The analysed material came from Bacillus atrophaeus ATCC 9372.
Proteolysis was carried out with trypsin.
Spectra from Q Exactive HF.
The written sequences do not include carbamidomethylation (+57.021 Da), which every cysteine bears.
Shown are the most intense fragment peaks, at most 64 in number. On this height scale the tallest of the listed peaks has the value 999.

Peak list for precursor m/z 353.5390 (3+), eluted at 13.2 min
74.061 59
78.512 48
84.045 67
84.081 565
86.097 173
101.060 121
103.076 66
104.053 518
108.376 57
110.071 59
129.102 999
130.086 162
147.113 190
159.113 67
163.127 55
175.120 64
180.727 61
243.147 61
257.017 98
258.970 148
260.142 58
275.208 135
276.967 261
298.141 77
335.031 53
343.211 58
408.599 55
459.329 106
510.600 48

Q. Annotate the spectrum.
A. 74.061 = y_1²⁺; 84.045 = imm(E-H2O); 84.081 = imm(K-NH3); 86.097 = imm(L/I); 104.053 = imm(M); 129.102 = y_1-H2O; 130.086 = y_1-NH3; 147.113 = y_1; 260.142 = b_2; 275.208 = y_2; 298.141 = PEA internal; 459.329 = y_4

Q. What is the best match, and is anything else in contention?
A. MKNPEAIKK - very strong

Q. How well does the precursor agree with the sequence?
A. Against the calculated m/z of 353.5391, the error is -0.2 ppm.

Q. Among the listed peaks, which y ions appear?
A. y1, y2 and y4.